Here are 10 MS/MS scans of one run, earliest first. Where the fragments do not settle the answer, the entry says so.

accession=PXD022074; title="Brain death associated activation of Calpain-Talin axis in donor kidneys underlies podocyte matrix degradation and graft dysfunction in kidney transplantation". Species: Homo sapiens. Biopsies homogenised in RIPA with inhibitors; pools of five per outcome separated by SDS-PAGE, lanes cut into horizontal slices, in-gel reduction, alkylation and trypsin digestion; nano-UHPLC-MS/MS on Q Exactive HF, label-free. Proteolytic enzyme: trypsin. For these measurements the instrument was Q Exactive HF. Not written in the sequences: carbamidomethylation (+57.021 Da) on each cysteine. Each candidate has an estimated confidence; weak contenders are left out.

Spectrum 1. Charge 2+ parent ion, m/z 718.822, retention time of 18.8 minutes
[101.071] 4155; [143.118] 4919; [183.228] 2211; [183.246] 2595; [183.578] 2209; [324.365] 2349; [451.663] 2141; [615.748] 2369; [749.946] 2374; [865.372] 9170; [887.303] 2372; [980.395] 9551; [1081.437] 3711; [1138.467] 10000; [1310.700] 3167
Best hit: AVQGTDGGGGSNSSSR (0.90)
Molecular formula: C53H89N21O26
Bonds covered: 4 of 15
Annotated peaks: 1138.467 [y13]; 980.395 [y11]; 865.372 [y10]; 143.118 [a2]; 101.071 [imm Q]; 1081.437 [y12]

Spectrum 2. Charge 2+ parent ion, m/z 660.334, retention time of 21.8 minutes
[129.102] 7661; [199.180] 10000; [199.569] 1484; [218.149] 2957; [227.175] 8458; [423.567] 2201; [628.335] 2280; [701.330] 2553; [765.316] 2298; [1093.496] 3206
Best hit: LLAEKGDM[Oxidation]NNAK (0.90)
Molecular formula: C54H94N16O20S
Bonds covered: 3 of 11
Annotated peaks: 199.180 [a2]; 227.175 [b2]; 129.102 [y1-18]; 1093.496 [y10]; 218.149 [y2]; 765.316 [y7]; 628.335 [p-64^2+]

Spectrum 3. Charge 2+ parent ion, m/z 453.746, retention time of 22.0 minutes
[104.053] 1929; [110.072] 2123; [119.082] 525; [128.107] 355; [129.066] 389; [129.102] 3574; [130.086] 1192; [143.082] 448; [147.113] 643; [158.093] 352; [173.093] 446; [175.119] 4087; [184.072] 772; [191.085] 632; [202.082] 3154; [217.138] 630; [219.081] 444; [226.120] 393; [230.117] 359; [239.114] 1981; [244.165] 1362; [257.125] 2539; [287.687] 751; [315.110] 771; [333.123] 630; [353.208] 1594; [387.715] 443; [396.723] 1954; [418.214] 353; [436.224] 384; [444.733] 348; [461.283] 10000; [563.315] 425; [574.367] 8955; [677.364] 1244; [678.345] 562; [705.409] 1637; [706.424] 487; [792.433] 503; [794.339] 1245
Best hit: GGSMLGTKR (0.99)
Molecular formula: C36H67N13O12S
Bonds covered: 5 of 8
Annotated peaks: 461.283 [y4]; 574.367 [y5]; 175.119 [y1]; 202.082 [b3]; 396.723 [y7^2+]; 104.053 [imm M]; 705.409 [y6]; 353.208 [y6^2+]; 184.072 [b3-18]; 315.110 [b4-18]; 287.687 [y5^2+]; 191.085 [internal SM-28]; 333.123 [b4]; 792.433 [y7]; 219.081 [internal SM]; 387.715 [y7-18^2+]; 158.093 [y1-17]

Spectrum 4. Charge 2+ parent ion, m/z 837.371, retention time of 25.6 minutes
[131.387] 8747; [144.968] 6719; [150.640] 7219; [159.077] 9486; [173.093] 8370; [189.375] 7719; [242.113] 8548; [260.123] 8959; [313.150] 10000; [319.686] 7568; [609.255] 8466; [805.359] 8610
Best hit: SATADQEFSKEDM[Oxidation]AK (0.60)
Annotated peaks: 313.150 [b4-18]; 159.077 [b2]; 260.123 [b3]; 242.113 [b3-18]; 609.255 [y5]; 173.093 [internal AT]

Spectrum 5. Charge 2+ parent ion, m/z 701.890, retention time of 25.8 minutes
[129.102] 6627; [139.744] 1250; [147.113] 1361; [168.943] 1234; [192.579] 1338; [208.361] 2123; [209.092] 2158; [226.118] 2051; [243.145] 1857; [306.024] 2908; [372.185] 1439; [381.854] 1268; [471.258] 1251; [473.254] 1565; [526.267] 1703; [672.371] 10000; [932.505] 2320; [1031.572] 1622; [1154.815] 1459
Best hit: NKEVFIPQDGKK (0.90)
Molecular formula: C63H103N17O19
Bonds covered: 5 of 11
Annotated peaks: 672.371 [y6]; 129.102 [y1-18]; 932.505 [y8]; 226.118 [b2-17]; 243.145 [b2]; 1031.572 [y9]; 372.185 [b3]; 147.113 [y1]; 471.258 [b4]

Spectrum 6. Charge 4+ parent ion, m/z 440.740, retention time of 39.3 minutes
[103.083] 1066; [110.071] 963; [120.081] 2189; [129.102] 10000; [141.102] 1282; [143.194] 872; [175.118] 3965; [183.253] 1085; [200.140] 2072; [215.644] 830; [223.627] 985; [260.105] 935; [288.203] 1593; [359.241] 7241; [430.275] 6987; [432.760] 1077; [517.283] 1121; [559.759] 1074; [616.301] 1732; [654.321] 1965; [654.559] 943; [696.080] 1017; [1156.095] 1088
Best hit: IKVCIDKDSGDVAALR (0.90)
Molecular formula: C74H130N22O25S
Bonds covered: 5 of 15
Annotated peaks: 359.241 [y3]; 430.275 [y4]; 175.118 [y1]; 616.301 [b11^2+]; 288.203 [y2]; 260.105 [internal VC]; 215.644 [y4^2+]

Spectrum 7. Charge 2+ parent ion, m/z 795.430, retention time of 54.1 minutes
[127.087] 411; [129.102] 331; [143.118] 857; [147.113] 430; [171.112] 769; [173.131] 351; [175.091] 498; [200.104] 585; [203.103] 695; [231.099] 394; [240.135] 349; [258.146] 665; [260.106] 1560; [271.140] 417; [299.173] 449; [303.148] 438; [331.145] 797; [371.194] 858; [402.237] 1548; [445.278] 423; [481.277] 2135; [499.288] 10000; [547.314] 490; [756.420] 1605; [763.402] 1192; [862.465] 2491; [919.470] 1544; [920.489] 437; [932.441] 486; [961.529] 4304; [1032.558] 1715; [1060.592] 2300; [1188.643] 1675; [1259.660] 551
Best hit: GLESAVIYGSLPPGTK selected as M+1 (0.75); alternatively SVPSPSLPPAGTPPGTK (0.05)
Annotated peaks, assuming the first: 499.288 [y5]; 481.277 [y5-18]; 1032.558 [y10]; 756.420 [y8]; 402.237 [y4]; 919.470 [y9]; 143.118 [a2]; 171.112 [b2]; 258.146 [internal SAV]; 147.113 [y1]; 240.135 [internal SAV-18]; 129.102 [y1-18]

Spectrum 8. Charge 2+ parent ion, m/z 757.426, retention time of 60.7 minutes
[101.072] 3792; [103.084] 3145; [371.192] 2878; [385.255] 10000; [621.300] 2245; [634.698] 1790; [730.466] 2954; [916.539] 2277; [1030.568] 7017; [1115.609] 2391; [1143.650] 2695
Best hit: IEQLNADVFVPLR (0.90)
Molecular formula: C69H112N18O20
Bonds covered: 4 of 12
Annotated peaks: 385.255 [y3]; 1030.568 [y9]; 101.072 [imm Q]; 730.466 [y6]; 371.192 [b3]; 1143.650 [y10]

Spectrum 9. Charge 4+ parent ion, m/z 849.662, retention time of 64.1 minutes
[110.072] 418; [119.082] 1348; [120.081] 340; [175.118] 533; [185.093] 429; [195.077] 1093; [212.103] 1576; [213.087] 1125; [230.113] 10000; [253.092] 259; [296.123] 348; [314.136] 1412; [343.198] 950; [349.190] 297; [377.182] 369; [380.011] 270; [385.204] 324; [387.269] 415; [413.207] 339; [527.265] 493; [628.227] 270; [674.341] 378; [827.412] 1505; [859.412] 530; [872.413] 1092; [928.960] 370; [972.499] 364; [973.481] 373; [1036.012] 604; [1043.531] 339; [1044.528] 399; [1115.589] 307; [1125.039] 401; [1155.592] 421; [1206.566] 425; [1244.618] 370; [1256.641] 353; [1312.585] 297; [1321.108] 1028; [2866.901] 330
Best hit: TQIPDTVTQYSELYHDFTTTQVGMHDIVR (0.90)
Molecular formula: C149H227N39O50S
Bonds covered: 10 of 28
Annotated peaks: 230.113 [b2]; 212.103 [b2-18]; 827.412 [y7]; 314.136 [internal PDT]; 213.087 [b2-17]; 1321.108 [y22^2+]; 343.198 [b3]; 175.118 [y1]; 1206.566 [y20^2+]; 1155.592 [y10]; 110.072 [imm H]; 387.269 [y3]; 1125.039 [y19^2+]; 1256.641 [y11]; 296.123 [internal PDT-18]; 120.081 [imm F]; 253.092 [internal HD]

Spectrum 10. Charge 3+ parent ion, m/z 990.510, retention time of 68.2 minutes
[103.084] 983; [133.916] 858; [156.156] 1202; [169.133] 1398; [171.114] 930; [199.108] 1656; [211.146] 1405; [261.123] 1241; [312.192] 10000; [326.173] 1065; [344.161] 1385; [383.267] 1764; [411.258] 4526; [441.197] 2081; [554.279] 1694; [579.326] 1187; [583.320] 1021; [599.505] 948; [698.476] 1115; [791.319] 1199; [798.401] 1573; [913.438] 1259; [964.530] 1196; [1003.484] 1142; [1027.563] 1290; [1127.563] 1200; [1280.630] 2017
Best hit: TPIVPVEDLPYTLSM[Oxidation]VATIDSQHGIEK (0.90)
Molecular formula: C132H213N31O44S
Bonds covered: 8 of 26
Annotated peaks: 312.192 [b3]; 411.258 [b4]; 441.197 [internal PVED]; 1280.630 [y12-17]; 554.279 [internal PVEDL]; 199.108 [b2]; 798.401 [y7]; 913.438 [y8]; 261.123 [internal PY]; 1127.563 [y10]; 964.530 [b9]; 1003.484 [y18^2+]; 583.320 [y5]; 171.114 [a2]